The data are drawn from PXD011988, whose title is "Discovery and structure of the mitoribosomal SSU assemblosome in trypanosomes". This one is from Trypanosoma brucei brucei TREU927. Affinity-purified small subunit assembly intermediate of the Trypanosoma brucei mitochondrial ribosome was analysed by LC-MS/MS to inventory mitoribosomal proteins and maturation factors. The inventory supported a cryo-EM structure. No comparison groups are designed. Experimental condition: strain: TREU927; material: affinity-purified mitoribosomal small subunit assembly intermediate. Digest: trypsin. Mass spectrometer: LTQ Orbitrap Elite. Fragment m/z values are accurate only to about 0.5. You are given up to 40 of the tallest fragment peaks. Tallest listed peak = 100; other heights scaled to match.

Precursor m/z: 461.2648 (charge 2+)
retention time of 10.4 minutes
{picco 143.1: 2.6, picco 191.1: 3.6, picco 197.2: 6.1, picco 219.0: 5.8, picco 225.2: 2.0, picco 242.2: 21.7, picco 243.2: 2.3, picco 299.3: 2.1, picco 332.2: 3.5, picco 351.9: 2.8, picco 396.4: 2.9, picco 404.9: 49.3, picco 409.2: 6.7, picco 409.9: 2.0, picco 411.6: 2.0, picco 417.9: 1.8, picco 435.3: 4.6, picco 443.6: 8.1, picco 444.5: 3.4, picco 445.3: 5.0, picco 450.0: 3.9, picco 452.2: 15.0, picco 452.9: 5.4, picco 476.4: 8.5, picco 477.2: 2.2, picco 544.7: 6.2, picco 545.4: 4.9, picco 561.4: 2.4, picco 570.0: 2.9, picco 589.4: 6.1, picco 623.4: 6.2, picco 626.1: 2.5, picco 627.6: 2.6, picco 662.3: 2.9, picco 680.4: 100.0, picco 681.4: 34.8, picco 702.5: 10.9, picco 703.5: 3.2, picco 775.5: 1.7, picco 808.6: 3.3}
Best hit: IKGPFMTK - 99%
Chemical formula: C43H72N10O10S | Calculated monoisotopic mass: 920.5154 Da | Precursor error: -0.3 ppm | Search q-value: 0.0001 | Species: Trypanosoma brucei | Order not fixed by the main ion series: F5-T7
Assigned peaks:
b2-NH3 225.2
b2 242.2
b3 299.3
b4 396.4
y7²⁺ 404.9
parent-H2O²⁺ 452.2
y5 623.4
y6-H2O 662.3
y6 680.4
y6 M+1 681.4
b7 775.5
y7 808.6